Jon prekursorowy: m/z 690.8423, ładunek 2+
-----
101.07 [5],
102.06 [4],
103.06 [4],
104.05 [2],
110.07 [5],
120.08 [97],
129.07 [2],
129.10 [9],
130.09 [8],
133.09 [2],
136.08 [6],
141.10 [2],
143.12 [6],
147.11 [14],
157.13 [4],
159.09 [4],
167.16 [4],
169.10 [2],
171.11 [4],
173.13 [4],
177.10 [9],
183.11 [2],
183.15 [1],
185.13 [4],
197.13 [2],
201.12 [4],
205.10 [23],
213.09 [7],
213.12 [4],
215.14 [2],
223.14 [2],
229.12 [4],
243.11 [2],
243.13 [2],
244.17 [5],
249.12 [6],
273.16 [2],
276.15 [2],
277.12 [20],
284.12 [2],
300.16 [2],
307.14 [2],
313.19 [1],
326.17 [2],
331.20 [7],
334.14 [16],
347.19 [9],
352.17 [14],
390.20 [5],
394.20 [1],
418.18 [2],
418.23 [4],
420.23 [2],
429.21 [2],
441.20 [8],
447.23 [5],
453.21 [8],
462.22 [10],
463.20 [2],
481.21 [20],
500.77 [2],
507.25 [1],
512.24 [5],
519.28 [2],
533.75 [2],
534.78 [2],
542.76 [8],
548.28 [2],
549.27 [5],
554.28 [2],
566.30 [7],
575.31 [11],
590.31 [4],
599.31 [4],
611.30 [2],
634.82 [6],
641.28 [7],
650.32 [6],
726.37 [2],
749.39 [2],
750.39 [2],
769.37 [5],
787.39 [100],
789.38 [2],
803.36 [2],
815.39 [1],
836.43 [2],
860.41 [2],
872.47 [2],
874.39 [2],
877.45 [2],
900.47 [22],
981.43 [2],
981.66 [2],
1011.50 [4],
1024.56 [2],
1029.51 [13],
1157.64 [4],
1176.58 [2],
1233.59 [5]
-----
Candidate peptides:
  FGFEIPDIDAEK (confidence 99%)
Modified residues: none | Molecular formula: C64H93N13O21 | Monoisotopic mass: 1379.6609 Da | Matched intensity: 71% | Bond coverage: 9 of 11 | From protein: Acyl carrier protein, mitochondrial (NDUFAB1, O14561) | Neutral mass: 1379.670 Da | Order taken from the database: F1-G2, P6-D7
Peak identities:
- 147.11: y1
- 276.15: y2
- 347.19: y3
- 462.22: y4
- 575.31: y5
- 787.39: y7
- 394.20: y7^2+
- 900.47: y8
- 1029.51: y9
- 1176.58: y10
- 205.10: b2
- 352.17: b3
- 481.21: b4
- 129.10: y1-H2O
- 130.09: y1-NH3
- 769.37: y7-H2O
- 1011.50: y9-H2O
- 463.20: b4-H2O
- 177.10: a2
- 453.21: a4
- 201.12: int. DI-CO
- 213.09: int. PD
- 215.14: int. EI-CO
- 229.12: int. DI
- 243.13: int. EI
- 249.12: int. FE-CO
- 277.12: int. FE
- 300.16: int. IDA
- 326.17: int. IPD
- 334.14: int. GFE
- 441.20: int. PDID
- 447.23: int. GFEI
- 512.24: int. PDIDA
- 641.28: int. PDIDAE
- 102.06: E immonium
- 120.08: F immonium

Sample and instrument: The sample under study is from Homo sapiens. Experimental condition: method: Q Exactive, LC-MS/MS. Fragmentation | HCD.